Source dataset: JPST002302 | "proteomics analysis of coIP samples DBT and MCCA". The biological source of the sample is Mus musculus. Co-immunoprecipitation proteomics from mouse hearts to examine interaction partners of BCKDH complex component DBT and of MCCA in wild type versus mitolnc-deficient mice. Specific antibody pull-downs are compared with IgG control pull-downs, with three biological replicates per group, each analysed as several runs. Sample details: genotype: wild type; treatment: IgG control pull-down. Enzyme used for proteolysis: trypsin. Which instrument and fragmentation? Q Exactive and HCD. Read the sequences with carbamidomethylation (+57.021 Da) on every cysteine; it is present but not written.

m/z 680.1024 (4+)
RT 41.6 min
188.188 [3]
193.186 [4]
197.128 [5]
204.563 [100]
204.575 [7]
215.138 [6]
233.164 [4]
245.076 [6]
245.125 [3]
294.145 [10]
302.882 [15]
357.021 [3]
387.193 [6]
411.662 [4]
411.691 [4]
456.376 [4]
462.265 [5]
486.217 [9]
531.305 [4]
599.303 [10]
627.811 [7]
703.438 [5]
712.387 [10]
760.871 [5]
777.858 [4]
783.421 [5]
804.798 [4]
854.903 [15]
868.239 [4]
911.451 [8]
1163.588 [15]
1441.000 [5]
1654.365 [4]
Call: (+42.01)-SLQDIIAILGMDELSEEDKLTVSR
Conf.: 35%
Next best: none of these (65%)
Interpreted peaks: y15^2 = 854.903; y10 = 1163.588; b6 = 712.387; b5 = 599.303; b4 = 486.217; y16^2 = 911.451; a2 = 215.138; y4 = 462.265; y13^2 = 760.871; b7 = 783.421; y6 = 703.438; y2-NH3 = 245.125